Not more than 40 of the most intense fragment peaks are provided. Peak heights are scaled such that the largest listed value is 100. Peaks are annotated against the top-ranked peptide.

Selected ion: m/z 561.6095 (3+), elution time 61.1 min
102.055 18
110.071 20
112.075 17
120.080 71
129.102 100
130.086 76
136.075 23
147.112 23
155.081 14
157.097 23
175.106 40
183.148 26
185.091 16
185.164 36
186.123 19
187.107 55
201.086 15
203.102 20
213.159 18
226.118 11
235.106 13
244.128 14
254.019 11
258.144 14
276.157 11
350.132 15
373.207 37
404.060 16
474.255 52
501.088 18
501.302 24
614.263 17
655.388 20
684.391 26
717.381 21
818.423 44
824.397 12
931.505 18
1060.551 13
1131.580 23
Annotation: y(1) +K (147.112); y(2) +E (276.157); y(3) +P (373.207); y(3)(2+) (187.107); y(4) +K (501.302); y(6) +TD (717.381); y(7) +T (818.423); y(8) +I (931.505); y(9) +E (1060.551); y(10) +A (1131.580); b(2) +TT (203.102); y(1)-H2O (129.102); y(1)-NH3 (130.086); y(2)-H2O (258.144); b(2)-H2O (185.091); a(2) (175.106); internal AE (201.086); internal DK (244.128); internal SDF (350.132); imm(E) (102.055); imm(F) (120.080)
Candidate: TTSDFAEITTDKPEK
Posterior probability: 99%
PTMs: none
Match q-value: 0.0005
From protein: Large ribosomal subunit protein uL2 (rplB, P42919)
Position in protein: 17-31
Species: Bacillus subtilis
Measured neutral mass: 1681.807 Da
Order taken from the database: S3-F5, T10-D11

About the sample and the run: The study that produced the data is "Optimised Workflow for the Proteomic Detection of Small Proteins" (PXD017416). The sample was sourced from Bacillus subtilis subsp. subtilis str. 168. The sample: strain: 168 trp+; material: cells (intracellular proteins); extract: Lys-C digest; method: Q Exactive, HCD. The peptide ions were fragmented by HCD.